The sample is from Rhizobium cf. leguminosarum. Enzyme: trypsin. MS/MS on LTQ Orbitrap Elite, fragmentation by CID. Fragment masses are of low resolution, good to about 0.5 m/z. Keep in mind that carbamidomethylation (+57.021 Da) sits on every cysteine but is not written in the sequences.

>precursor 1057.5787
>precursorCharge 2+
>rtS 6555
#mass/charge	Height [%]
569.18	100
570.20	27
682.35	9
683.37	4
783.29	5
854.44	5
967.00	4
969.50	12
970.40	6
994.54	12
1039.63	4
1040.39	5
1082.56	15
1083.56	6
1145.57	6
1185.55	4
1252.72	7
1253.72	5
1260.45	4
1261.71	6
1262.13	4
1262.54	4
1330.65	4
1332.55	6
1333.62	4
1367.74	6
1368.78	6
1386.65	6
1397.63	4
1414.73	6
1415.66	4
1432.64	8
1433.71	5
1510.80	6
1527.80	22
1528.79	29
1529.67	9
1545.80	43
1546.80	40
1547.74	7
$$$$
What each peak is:
  569.18 y5+
  682.35 y6+
  783.29 y7+
  854.44 y8+
  969.50 y9+
  1082.56 y10+
  1252.72 y12+
  1367.74 y13+
  1145.57 b11+
  1432.64 b14+
  1545.80 b15+
  1414.73 b14-H2O+
  1527.80 b15-H2O+
  1528.79 b15-NH3+
  570.20 y5+ 13C
  683.37 y6+ 13C
  970.40 y9+ 13C
  1083.56 y10+ 13C
  1253.72 y12+ 13C
  1368.78 y13+ 13C
  1433.71 b14+ 13C
  1529.67 b15-NH3+ 13C
  1546.80 b15+ 13C
Peptide call: VIGYNSLDGLIDATLPPSIR
Match confidence: highly likely
Other contenders: n/a
Modified residues: none
Theoretical neutral mass: 2113.1419 Da
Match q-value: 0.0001
Measured neutral mass: 2113.143 Da
Order taken from the database: V1-L7, G9-L10, P16-R20